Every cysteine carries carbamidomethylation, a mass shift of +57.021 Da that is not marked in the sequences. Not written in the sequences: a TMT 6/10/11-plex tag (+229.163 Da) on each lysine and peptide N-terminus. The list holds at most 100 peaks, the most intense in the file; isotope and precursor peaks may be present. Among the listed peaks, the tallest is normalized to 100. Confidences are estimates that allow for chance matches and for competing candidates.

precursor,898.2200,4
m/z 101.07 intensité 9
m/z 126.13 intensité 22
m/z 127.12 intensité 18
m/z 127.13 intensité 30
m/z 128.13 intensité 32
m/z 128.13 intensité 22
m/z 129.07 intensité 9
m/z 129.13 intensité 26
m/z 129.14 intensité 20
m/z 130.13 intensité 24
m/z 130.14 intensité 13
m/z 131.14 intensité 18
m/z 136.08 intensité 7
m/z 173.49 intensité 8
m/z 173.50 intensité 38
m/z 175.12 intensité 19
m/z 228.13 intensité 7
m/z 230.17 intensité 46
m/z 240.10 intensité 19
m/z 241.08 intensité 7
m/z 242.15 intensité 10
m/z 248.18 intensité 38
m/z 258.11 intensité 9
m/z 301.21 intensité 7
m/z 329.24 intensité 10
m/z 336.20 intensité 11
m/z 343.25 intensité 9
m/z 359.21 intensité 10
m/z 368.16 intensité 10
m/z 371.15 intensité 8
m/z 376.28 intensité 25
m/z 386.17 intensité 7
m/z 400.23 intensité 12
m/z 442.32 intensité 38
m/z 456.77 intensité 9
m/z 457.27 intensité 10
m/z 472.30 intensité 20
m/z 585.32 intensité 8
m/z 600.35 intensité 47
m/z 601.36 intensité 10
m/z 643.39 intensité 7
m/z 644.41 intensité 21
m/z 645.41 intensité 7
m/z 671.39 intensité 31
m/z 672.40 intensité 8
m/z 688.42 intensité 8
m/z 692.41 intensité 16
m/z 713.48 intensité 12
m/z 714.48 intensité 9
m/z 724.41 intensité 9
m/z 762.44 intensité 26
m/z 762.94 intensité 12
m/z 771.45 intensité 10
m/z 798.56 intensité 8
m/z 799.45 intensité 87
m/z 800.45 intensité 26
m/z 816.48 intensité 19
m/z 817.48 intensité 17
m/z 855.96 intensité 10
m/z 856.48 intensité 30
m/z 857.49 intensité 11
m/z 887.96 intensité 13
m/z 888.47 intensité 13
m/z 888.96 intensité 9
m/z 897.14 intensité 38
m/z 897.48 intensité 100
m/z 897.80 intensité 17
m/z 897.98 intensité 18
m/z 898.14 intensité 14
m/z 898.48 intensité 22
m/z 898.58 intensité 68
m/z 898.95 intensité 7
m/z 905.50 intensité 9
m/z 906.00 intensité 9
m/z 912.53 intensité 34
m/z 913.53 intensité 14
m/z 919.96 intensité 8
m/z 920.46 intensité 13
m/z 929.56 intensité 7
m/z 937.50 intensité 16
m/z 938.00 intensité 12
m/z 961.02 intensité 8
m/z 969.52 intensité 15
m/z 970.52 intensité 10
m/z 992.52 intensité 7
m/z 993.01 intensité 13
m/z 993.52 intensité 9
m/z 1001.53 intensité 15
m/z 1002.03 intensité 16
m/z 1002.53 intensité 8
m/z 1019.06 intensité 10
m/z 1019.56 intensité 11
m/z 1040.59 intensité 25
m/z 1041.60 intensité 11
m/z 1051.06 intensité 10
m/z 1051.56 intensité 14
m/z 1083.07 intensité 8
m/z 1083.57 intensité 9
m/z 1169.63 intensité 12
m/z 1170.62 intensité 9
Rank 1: ELQAQLQEQQVQVEM(+15.99)DM(+15.99)SKPDLTAALR
Chance of being right: 99%
Not ruled out: n/a
Elemental formula: C146[13C]8H259N39[15N]2O52S2; Intensity explained: 46%; Neutral mass: 3588.851 Da
Peaks accounted for:
- b5, 799.45
- b3, 600.35
- intact tag, 230.17
- b6, 912.53
- tag reporter, 128.13
- b4, 671.39
- tag reporter, 127.13
- y8, 856.48
- tag reporter, 129.13
- b5 isotope, 800.45
- b7, 1040.59
- tag reporter, 130.13
- tag reporter, 126.13
- tag reporter, 128.13
- y6, 644.41
- b2, 472.30
- tag reporter, 129.14
- y1, 175.12
- tag reporter, 131.14
- tag reporter, 127.12
- y11-CH4SO 2+, 692.41
- b6 isotope, 913.53
- y14-CH4SO 2+ isotope, 888.47
- y14 2+ isotope, 920.46
- y14-CH4SO 2+, 887.96
- tag reporter, 130.14
- b8, 1169.63
- y8 isotope, 857.49
- b7 isotope, 1041.60
- internal QEQ-H2O, 368.16
- b1, 359.21
- b3 isotope, 601.36
- a5, 771.45
- imm Q, 101.07
- y11 2+, 724.41
- y14-CH4SO 2+ 2nd isotope, 888.96
- b4 isotope, 672.40
- y14 2+, 919.96
- internal QEQ, 386.17
- y6 isotope, 645.41

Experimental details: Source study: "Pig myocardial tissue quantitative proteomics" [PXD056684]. Organism: Sus scrofa domesticus. Conditions of this sample: strain: Large White; material: myocardial tissue. The digesting enzyme was trypsin. Setup: Orbitrap Fusion, HCD.